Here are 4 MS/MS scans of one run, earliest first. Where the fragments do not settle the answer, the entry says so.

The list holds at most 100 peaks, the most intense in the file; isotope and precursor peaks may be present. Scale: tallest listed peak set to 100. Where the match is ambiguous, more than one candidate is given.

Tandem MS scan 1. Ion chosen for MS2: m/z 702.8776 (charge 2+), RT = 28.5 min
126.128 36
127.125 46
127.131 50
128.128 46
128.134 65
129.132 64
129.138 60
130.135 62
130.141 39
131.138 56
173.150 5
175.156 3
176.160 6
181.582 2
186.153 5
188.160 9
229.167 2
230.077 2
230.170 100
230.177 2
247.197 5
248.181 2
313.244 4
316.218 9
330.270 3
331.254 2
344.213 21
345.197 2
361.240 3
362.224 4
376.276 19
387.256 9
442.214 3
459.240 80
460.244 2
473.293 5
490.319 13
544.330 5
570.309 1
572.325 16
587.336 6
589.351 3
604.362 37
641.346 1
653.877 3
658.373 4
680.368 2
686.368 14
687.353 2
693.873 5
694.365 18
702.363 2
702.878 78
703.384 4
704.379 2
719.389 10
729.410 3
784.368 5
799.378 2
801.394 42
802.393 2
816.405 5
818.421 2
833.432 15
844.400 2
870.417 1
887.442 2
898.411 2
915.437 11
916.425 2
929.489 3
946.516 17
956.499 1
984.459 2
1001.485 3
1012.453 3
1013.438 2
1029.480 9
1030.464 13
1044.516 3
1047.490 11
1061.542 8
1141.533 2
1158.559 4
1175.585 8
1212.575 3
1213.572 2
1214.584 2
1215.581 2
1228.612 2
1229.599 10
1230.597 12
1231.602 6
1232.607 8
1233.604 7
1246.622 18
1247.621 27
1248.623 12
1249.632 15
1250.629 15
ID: [+229.1629]-NDLNDNNK[+229.1629] (99%)
Peak labels: {"376.28": "y1", "490.32": "y2", "604.36": "y3", "719.39": "y4", "833.43": "y5", "946.52": "y6", "1061.54": "y7", "344.21": "b1", "459.24": "b2", "572.33": "b3", "686.37": "b4", "801.39": "b5", "915.44": "b6", "1029.48": "b7", "473.29": "y2-NH3", "587.34": "y3-NH3", "816.41": "y5-NH3", "929.49": "y6-NH3", "1044.52": "y7-NH3", "442.21": "b2-NH3", "784.37": "b5-NH3", "898.41": "b6-NH3", "1012.45": "b7-NH3", "316.22": "a1", "544.33": "a3", "658.37": "a4", "887.44": "a6", "1001.49": "a7", "693.87": "p-H2O^2", "694.37": "p-NH3^2", "702.88": "p^2", "230.08": "internal ND", "230.17": "intact tag", "126.13": "tag reporter", "127.13": "tag reporter", "127.13": "tag reporter", "128.13": "tag reporter", "128.13": "tag reporter", "129.13": "tag reporter", "129.14": "tag reporter", "130.14": "tag reporter", "130.14": "tag reporter", "131.14": "tag reporter", "460.24": "b2 M+1", "703.38": "p^2 M+1", "802.39": "b5 M+1"}

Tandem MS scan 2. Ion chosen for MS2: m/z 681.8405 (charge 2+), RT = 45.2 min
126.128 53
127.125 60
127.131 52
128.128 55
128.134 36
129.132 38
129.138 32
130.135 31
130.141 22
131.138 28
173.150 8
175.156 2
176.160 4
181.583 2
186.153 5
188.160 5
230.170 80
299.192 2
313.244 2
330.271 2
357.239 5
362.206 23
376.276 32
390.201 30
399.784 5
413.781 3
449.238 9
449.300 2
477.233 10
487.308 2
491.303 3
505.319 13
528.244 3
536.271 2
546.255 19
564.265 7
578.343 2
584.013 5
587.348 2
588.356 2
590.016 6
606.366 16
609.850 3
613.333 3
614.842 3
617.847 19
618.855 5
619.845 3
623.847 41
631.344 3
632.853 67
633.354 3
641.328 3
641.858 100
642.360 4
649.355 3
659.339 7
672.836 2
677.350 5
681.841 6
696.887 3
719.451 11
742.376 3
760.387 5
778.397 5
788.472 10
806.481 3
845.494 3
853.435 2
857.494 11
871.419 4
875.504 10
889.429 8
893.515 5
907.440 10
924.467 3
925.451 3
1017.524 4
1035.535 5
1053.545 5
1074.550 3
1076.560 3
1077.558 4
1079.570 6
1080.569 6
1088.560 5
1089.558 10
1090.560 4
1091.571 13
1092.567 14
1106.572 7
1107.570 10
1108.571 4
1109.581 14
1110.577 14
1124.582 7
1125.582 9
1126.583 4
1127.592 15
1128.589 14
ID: [+229.1629]-C[+57.0215]SS[+79.9663]LTEK[+229.1629] (90%); else [+229.1629]-C[+57.0215]SSLT[+79.9663]EK[+229.1629] (5%)
Peak labels under the best match: {"376.28": "y1", "505.32": "y2", "606.37": "y3", "719.45": "y4", "390.20": "b1", "477.23": "b2", "487.31": "y2-H2O", "588.36": "y3-H2O", "788.47": "y5-H3PO4", "875.50": "y6-H3PO4", "546.26": "b3-H3PO4", "659.34": "b4-H3PO4", "760.39": "b5-H3PO4", "889.43": "b6-H3PO4", "362.21": "a1", "449.24": "a2", "632.85": "p-H3PO4^2", "672.84": "p-H2O^2", "681.84": "p^2", "230.17": "intact tag", "126.13": "tag reporter", "127.13": "tag reporter", "127.13": "tag reporter", "128.13": "tag reporter", "128.13": "tag reporter", "129.13": "tag reporter", "129.14": "tag reporter", "130.14": "tag reporter", "130.14": "tag reporter", "131.14": "tag reporter", "633.35": "p-H3PO4^2 M+1"}

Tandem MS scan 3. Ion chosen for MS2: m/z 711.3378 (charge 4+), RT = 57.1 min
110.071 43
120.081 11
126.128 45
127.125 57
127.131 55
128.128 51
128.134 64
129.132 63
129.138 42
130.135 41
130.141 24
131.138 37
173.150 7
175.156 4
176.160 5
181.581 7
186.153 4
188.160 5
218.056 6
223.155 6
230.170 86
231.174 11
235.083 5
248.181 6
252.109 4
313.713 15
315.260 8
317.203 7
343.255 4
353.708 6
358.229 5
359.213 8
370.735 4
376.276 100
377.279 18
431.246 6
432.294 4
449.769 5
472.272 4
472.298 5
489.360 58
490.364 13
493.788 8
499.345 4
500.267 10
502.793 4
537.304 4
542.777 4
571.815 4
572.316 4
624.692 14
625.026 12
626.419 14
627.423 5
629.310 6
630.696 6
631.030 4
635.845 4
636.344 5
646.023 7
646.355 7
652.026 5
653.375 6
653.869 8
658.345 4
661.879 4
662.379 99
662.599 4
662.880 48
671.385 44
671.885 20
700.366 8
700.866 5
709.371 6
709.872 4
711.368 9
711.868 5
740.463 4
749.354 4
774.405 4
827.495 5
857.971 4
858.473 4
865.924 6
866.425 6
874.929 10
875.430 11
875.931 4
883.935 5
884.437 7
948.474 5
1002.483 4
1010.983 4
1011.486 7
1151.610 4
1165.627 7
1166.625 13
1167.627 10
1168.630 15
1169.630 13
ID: [+229.1629]-SNS[+79.9663]EK[+229.1629]SSQEFS[+79.9663]DASNHIK[+229.1629] (95%)
Peak labels: {"376.28": "y1", "489.36": "y2", "626.42": "y3", "313.71": "y3^2", "740.46": "y4", "370.74": "y4^2", "827.50": "y5", "449.77": "y6^2", "317.20": "b1", "431.25": "b2", "542.78": "b5^2", "500.27": "b3-H3PO4", "629.31": "b4-H3PO4", "493.79": "b5-H3PO4^2", "537.30": "b6-H3PO4^2", "709.37": "b9-H3PO4^2", "749.35": "b9-H2O^2", "110.07": "imm H", "120.08": "imm F", "230.17": "intact tag", "126.13": "tag reporter", "127.13": "tag reporter", "127.13": "tag reporter", "128.13": "tag reporter", "128.13": "tag reporter", "129.13": "tag reporter", "129.14": "tag reporter", "130.14": "tag reporter", "130.14": "tag reporter", "131.14": "tag reporter", "231.17": "intact tag M+1", "377.28": "y1 M+1", "490.36": "y2 M+1", "627.42": "y3 M+1", "709.87": "b9-H3PO4^2 M+1"}

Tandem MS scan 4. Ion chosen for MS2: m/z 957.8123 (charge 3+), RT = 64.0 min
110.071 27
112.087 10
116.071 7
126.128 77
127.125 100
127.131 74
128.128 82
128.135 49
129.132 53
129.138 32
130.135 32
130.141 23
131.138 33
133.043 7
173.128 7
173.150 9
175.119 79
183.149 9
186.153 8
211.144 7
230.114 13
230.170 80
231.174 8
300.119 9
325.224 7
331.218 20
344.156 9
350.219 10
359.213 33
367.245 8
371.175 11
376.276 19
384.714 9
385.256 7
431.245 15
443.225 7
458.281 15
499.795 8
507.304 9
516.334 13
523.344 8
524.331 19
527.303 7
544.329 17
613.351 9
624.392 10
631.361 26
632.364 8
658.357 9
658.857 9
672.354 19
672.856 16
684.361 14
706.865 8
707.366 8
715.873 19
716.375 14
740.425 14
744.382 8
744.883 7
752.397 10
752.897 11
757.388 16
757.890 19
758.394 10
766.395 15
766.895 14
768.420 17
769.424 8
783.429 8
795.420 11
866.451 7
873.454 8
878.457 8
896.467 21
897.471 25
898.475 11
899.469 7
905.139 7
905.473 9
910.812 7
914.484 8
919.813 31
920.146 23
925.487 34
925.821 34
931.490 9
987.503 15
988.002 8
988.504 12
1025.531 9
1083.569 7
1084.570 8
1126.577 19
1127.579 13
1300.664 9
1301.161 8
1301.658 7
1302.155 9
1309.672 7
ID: [+229.1629]-EVS[+79.9663]RETISTESTVTQNVC[+57.0215]PLRR (80%); else [+229.1629]-EVSRET[+79.9663]ISTESTVTQNVC[+57.0215]PLRR (15%)
Peak labels under the best match: {"175.12": "y1", "331.22": "y2", "359.21": "b1", "458.28": "b2", "523.34": "y4-H2O", "524.33": "y4-NH3", "684.36": "y5-NH3", "783.43": "y6-NH3", "897.47": "y7-NH3", "1025.53": "y8-NH3", "1126.58": "y9-NH3", "707.37": "y12-NH3^2", "527.30": "b3-H3PO4", "766.40": "b12-H3PO4^2", "866.45": "b14-H3PO4^2", "987.50": "b16-H3PO4^2", "344.16": "internal TQN", "367.25": "internal PLR", "371.18": "internal C[+57.0215]PL", "443.23": "internal VTQN", "112.09": "imm R-NH3", "133.04": "imm C(cam)", "230.17": "intact tag", "126.13": "tag reporter", "127.13": "tag reporter", "127.13": "tag reporter", "128.13": "tag reporter", "128.14": "tag reporter", "129.13": "tag reporter", "129.14": "tag reporter", "130.14": "tag reporter", "130.14": "tag reporter", "131.14": "tag reporter", "231.17": "intact tag M+1", "766.90": "b12-H3PO4^2 M+1", "898.48": "y7-NH3 M+1", "988.00": "b16-H3PO4^2 M+1", "988.50": "b16-H3PO4^2 M+2", "1127.58": "y9-NH3 M+1"}

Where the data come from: The sample is from Plasmodium falciparum 3D7. The sample: strain: 3D7 DiCre PP7-HA:loxP; material: schizonts (saponin-lysed parasite pellet); medium: RPMI 1640 with Albumax II in human erythrocytes; extract: SMOAC phosphopeptide enrichment, basic reversed-phase fractionation; tmt channels: vehicle (DMSO) vs rapamycin-induced PP7 disruption, 5 each; fraction: fraction 4. Proteolytic enzyme: trypsin. The measurements used Orbitrap Eclipse as the mass spectrometer and HCD for fragmentation.